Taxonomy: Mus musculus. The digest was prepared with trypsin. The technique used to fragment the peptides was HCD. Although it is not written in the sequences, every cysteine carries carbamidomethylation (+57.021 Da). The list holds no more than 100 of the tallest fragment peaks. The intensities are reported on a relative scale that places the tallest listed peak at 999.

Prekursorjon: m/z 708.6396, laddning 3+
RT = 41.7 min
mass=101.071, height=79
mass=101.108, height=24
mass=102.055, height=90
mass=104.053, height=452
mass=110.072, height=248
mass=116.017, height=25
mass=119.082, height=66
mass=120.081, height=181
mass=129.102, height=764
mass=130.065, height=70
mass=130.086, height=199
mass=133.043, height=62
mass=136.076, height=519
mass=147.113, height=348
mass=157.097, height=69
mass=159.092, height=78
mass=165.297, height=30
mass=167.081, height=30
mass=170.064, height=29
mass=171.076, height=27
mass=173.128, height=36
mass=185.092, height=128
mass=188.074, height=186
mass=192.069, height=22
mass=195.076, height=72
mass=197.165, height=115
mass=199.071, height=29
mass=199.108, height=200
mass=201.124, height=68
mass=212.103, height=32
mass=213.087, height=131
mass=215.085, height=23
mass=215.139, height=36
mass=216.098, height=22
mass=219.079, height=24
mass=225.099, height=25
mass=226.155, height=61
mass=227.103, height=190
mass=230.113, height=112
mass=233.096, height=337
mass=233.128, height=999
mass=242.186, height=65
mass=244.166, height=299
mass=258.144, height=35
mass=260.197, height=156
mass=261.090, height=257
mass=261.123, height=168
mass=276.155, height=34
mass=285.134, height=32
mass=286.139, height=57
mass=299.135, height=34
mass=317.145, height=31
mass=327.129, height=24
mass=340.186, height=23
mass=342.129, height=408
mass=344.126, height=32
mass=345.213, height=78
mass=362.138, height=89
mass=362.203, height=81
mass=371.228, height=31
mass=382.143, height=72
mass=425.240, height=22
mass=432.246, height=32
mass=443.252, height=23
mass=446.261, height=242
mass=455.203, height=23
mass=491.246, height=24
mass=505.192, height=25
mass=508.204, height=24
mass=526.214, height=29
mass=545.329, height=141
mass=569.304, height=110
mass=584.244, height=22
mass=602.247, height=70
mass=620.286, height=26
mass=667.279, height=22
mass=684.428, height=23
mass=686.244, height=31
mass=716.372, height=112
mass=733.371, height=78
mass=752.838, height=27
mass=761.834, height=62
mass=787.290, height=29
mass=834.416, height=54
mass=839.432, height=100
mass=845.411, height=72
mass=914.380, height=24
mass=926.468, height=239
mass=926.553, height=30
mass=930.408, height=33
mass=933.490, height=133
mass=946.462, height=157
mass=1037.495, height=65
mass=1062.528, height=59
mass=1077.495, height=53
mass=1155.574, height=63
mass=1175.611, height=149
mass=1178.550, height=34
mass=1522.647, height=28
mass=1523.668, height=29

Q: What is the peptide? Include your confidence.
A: PYPEDPSCTMTEFHSTPK (0.99)

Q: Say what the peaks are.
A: y1 (147.113) | y2 (244.166) | y3 (345.213) | y4 (432.246) | y5 (569.304) | y6 (716.372) | y7 (845.411) | y8 (946.462) | y9 (1077.495) | y10 (1178.550) | y13++ (761.834) | b2 (261.123) | b5 (602.247) | y1-H2O (129.102) | y1-NH3 (130.086) | y2-H2O (226.155) | y13-H2O++ (752.838) | a2 (233.128) | internal STP (286.139) | internal PED (342.129) | internal MTE-H2O (344.126) | internal MTE (362.138) | internal YPED (505.192) | internal PEDPS (526.214) | internal PEDPSC (686.244) | imm(K) (101.108) | imm(E) (102.055) | imm(M) (104.053) | imm(H) (110.072) | imm(F) (120.081) | imm(C(cam)) (133.043) | imm(Y) (136.076)

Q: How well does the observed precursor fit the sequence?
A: The m/z calculates to 708.6398, so the error is -0.3 ppm.

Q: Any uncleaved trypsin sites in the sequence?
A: The peptide contains none.